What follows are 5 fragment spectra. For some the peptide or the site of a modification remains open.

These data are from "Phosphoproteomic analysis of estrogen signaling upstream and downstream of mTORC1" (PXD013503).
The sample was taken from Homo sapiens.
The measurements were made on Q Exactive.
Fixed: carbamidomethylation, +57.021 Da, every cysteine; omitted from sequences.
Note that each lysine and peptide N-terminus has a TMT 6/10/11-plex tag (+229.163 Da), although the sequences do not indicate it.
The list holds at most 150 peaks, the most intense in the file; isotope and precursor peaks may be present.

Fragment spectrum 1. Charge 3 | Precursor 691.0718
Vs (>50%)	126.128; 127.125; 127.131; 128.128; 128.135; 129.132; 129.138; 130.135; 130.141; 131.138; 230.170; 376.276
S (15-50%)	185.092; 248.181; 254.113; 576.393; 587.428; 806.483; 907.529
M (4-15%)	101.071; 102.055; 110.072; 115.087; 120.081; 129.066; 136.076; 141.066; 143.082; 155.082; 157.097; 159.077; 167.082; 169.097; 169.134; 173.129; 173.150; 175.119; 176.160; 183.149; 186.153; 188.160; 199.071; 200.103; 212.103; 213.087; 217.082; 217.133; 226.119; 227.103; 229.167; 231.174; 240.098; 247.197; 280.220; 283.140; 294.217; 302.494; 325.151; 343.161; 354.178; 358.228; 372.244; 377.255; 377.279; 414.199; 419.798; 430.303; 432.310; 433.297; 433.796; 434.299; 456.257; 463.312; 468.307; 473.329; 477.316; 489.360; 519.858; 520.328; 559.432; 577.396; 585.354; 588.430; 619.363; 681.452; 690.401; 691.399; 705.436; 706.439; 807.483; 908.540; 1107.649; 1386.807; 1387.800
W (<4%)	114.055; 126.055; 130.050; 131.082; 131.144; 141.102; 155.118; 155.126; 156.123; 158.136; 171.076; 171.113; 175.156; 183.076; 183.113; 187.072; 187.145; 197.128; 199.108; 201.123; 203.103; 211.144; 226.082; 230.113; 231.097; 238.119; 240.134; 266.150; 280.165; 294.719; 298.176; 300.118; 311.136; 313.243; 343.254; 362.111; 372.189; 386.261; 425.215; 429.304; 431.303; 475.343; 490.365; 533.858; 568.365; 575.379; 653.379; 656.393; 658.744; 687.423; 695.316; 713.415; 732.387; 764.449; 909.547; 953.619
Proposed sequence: KPS[Phospho]ISITTESLK (strong, 85%); KPSIS[Phospho]ITTESLK (very weak, 10%)
Positional isomers that this scan does not fully resolve.
Molecular formula: C81[13C]12H163N17[15N]3O29P
Precursor error: -0.5 ppm
Protein match: Apoptotic chromatin condensation inducer in the nucleus (ACIN1, Q9UKV3)
Peak identities, taking the likeliest candidate: 376.28: y1, 489.36: y2, 576.39: y3, 705.44: y4, 806.48: y5, 907.53: y6, 1107.65: y8, 587.43: b1, 294.22: b1++, 687.42: y4-H2O, 1386.81: y11-H3PO4, 377.26: b3-H3PO4++, 953.62: b5-H3PO4, 477.32: b5-H3PO4++, 533.86: b6-H3PO4++, 559.43: a1, 102.06: Imm-E, 230.17: intact tag, 126.13: tag reporter, 127.13: tag reporter, 127.13: tag reporter, 128.13: tag reporter, 128.14: tag reporter, 129.13: tag reporter, 129.14: tag reporter, 130.14: tag reporter, 130.14: tag reporter, 131.14: tag reporter, 131.14: tag reporter, 231.17: intact tag iso1, 294.72: b1++ iso1, 377.28: y1 iso1, 490.37: y2 iso1, 577.40: y3 iso1, 588.43: b1 iso1, 706.44: y4 iso1, 807.48: y5 iso1, 908.54: y6 iso1, 909.55: y6 iso2, 1387.80: y11-H3PO4 iso1

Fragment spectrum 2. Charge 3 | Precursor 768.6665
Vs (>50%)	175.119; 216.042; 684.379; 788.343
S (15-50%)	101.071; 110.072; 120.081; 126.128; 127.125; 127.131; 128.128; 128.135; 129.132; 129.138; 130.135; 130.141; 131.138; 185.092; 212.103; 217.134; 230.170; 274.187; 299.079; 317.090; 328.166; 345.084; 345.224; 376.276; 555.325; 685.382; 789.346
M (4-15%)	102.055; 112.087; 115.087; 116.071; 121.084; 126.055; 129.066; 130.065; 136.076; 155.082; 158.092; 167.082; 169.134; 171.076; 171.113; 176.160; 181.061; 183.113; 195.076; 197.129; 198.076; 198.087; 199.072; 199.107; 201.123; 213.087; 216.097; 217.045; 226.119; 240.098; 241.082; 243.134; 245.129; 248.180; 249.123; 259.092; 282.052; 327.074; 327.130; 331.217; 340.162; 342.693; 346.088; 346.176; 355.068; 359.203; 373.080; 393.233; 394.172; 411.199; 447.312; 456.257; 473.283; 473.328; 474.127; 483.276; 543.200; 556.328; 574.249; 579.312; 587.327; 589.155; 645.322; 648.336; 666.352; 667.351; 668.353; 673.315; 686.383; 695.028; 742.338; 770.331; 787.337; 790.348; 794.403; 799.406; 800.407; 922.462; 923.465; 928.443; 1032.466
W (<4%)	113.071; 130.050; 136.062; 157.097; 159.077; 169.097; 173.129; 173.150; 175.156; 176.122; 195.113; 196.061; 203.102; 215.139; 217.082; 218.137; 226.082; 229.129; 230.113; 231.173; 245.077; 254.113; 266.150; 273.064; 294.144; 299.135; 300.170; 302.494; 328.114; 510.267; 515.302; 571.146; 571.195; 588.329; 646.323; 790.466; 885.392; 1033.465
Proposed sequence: TY[Phospho]VDPFT[Phospho]YEDPNQAVR (moderate, 65%); TY[Phospho]VDPFTY[Phospho]EDPNQAVR (very weak, 35%)
Positional isomers that this scan does not fully resolve.
Protein match: Ephrin type-A receptor 4 (EPHA4, P54764)
Peak identities, taking the likeliest candidate: 175.12: y1, 274.19: y2, 345.22: y3, 473.28: y4, 587.33: y5, 684.38: y6, 342.69: y6++, 799.41: y7, 928.44: y8, 331.22: b1, 574.25: b2, 673.32: b3, 788.34: b4, 885.39: b5, 1032.47: b6, 158.09: y1-NH3, 456.26: y4-NH3, 667.35: y6-NH3, 770.33: b4-H2O, 645.32: a3, 171.11: int(AV), 185.09: int(DP-CO), 212.10: int(PN), 213.09: int(DP), 217.08: int(ED-CO), 217.13: int(PF-CO), 245.08: int(ED), 245.13: int(PF), 317.09: int(T[Phospho]Y-CO), 327.07: int(T[Phospho]Y-H2O), 327.13: int(DPN), 340.16: int(PNQ), 345.08: int(T[Phospho]Y), 411.20: int(PNQA), 474.13: int(T[Phospho]YE), 510.27: int(PNQAV), 589.16: int(T[Phospho]YED), 101.07: Imm-Q, 102.06: Imm-E, 112.09: Imm-R-NH3, 120.08: Imm-F, 136.08: Imm-Y, 216.04: Imm-Y(ph), 230.17: intact tag, 126.13: tag reporter, 127.13: tag reporter, 127.13: tag reporter, 128.13: tag reporter, 128.14: tag reporter, 129.13: tag reporter, 129.14: tag reporter, 130.14: tag reporter, 130.14: tag reporter, 131.14: tag reporter, 121.08: Imm-F iso1, 176.12: y1 iso1, 217.05: Imm-Y(ph) iso1, 218.14: int(PF-CO) iso1, 231.17: intact tag iso1, 346.09: int(T[Phospho]Y) iso1, 588.33: y5 iso1, 646.32: a3 iso1, 668.35: y6-NH3 iso1, 685.38: y6 iso1, 686.38: y6 iso2, 789.35: b4 iso1, 790.35: b4 iso2, 800.41: y7 iso1, 1033.47: b6 iso1

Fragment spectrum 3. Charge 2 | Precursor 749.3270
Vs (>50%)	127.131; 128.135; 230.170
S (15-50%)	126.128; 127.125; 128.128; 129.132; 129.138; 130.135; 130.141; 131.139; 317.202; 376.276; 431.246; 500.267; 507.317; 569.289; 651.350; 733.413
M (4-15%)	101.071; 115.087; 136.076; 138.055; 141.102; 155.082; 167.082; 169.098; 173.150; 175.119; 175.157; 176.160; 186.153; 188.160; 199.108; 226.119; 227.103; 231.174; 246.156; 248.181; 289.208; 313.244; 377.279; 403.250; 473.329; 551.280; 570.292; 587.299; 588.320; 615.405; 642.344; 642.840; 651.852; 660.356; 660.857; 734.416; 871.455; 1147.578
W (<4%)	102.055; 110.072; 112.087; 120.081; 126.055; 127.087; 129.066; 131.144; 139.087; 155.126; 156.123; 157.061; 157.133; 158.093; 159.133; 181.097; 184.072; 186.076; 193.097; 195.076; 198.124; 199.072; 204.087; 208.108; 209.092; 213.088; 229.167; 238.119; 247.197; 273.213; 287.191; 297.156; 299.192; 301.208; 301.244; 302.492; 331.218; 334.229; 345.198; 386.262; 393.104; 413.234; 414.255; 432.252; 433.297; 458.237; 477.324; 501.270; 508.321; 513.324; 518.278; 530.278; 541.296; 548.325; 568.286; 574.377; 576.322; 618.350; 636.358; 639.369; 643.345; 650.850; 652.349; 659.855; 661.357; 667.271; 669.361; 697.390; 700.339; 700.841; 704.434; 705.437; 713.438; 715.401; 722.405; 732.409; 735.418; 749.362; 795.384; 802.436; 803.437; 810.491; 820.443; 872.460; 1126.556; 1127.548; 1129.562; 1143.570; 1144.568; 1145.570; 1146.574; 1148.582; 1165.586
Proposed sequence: SNS[Phospho]S[Phospho]PEMK (very strong, 99%)
Molecular formula: C50[13C]8H100N12[15N]2O25P2S
Precursor error: +0.4 ppm
Protein match: Serine/arginine repetitive matrix protein 2 (SRRM2, Q9UQ35)
Peak identities: 376.28: y1, 507.32: y2, 636.36: y3, 733.41: y4, 317.20: b1, 431.25: b2, 618.35: y3-H2O, 715.40: y4-H2O, 802.44: y5-H3PO4, 413.23: b2-H2O, 500.27: b3-H3PO4, 667.27: b4-H3PO4, 289.21: a1, 403.25: a2, 700.34: precursor-H3PO4++, 102.06: Imm-E, 230.17: intact tag, 126.13: tag reporter, 127.13: tag reporter, 127.13: tag reporter, 128.13: tag reporter, 128.14: tag reporter, 129.13: tag reporter, 129.14: tag reporter, 130.14: tag reporter, 130.14: tag reporter, 131.14: tag reporter, 131.14: tag reporter, 231.17: intact tag iso1, 377.28: y1 iso1, 432.25: b2 iso1, 501.27: b3-H3PO4 iso1, 508.32: y2 iso1, 700.84: precursor-H3PO4++ iso1, 734.42: y4 iso1, 735.42: y4 iso2, 803.44: y5-H3PO4 iso1

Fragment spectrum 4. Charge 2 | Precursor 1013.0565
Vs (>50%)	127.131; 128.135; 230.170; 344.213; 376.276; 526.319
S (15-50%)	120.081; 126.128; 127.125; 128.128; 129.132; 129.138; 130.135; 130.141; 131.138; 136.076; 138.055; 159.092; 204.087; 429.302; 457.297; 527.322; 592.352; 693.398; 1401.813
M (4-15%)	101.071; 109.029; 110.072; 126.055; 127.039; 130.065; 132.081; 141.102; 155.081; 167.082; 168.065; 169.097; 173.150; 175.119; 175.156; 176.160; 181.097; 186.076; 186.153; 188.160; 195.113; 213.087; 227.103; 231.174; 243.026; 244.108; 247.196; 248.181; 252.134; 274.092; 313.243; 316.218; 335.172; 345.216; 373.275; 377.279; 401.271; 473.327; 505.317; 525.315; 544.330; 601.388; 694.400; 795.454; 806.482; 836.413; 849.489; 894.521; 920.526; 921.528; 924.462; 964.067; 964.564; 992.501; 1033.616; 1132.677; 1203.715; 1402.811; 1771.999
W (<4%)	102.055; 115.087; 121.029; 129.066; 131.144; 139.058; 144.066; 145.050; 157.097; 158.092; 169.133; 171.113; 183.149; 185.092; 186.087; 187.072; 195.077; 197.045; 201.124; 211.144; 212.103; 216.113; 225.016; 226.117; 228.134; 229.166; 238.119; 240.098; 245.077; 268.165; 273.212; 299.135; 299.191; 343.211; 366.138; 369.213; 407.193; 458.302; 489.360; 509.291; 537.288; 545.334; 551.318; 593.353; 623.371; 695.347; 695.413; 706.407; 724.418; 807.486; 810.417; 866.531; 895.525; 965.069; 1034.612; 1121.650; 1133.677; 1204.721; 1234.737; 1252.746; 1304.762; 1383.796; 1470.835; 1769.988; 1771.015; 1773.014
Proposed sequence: NLS[Phospho]PTAVINITSEK (strong, 90%); NLSPT[Phospho]AVINITSEK (very weak, 5%)
Positional isomers that this scan does not fully resolve.
Molecular formula: C80[13C]8H152N19[15N]2O30P
Precursor error: +1.2 ppm
Protein match: Amyloid beta precursor protein binding family B member 2 (APBB2, Q92870)
Peak identities, taking the likeliest candidate: 376.28: y1, 505.32: y2, 592.35: y3, 693.40: y4, 806.48: y5, 920.53: y6, 1033.62: y7, 1132.68: y8, 1203.72: y9, 1304.76: y10, 1401.81: y11, 344.21: b1, 457.30: b2, 992.50: b7, 1383.80: y11-H2O, 1470.84: y12-H3PO4, 526.32: b3-H3PO4, 623.37: b4-H3PO4, 724.42: b5-H3PO4, 795.45: b6-H3PO4, 894.52: b7-H3PO4, 1121.65: b9-H3PO4, 1234.74: b10-H3PO4, 316.22: a1, 429.30: a2, 964.07: precursor-H3PO4++, 171.11: int(AV), 228.13: int(IN), 369.21: int(PTAV), 102.06: Imm-E, 230.17: intact tag, 126.13: tag reporter, 127.13: tag reporter, 127.13: tag reporter, 128.13: tag reporter, 128.14: tag reporter, 129.13: tag reporter, 129.14: tag reporter, 130.14: tag reporter, 130.14: tag reporter, 131.14: tag reporter, 131.14: tag reporter, 231.17: intact tag iso1, 345.22: b1 iso1, 377.28: y1 iso1, 458.30: b2 iso1, 527.32: b3-H3PO4 iso1, 593.35: y3 iso1, 694.40: y4 iso1, 695.41: y4 iso2, 807.49: y5 iso1, 895.53: b7-H3PO4 iso1, 921.53: y6 iso1, 964.56: precursor-H3PO4++ iso1, 965.07: precursor-H3PO4++ iso2, 1034.61: y7 iso1, 1133.68: y8 iso1, 1204.72: y9 iso1, 1402.81: y11 iso1

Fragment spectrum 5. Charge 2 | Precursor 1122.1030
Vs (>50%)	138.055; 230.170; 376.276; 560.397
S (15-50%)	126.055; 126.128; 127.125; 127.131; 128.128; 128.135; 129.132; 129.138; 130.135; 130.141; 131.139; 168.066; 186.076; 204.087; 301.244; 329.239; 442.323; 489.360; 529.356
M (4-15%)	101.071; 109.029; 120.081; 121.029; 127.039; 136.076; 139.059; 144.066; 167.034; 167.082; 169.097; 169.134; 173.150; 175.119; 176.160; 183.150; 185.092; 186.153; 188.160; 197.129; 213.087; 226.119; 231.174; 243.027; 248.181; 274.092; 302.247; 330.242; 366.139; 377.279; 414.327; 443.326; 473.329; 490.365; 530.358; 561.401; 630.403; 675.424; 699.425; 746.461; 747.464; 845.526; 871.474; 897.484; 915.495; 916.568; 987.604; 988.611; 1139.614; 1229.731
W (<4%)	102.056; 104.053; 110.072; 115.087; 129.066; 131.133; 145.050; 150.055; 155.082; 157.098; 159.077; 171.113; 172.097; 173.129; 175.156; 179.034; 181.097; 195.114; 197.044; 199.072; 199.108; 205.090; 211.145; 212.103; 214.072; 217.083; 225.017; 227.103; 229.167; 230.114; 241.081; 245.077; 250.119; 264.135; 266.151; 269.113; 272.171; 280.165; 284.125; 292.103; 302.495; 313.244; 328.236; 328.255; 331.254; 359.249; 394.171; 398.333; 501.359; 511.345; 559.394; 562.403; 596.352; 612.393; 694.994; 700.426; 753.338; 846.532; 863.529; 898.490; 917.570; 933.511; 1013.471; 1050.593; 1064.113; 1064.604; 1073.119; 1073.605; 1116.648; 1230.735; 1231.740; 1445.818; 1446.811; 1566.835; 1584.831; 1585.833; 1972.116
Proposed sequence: unidentified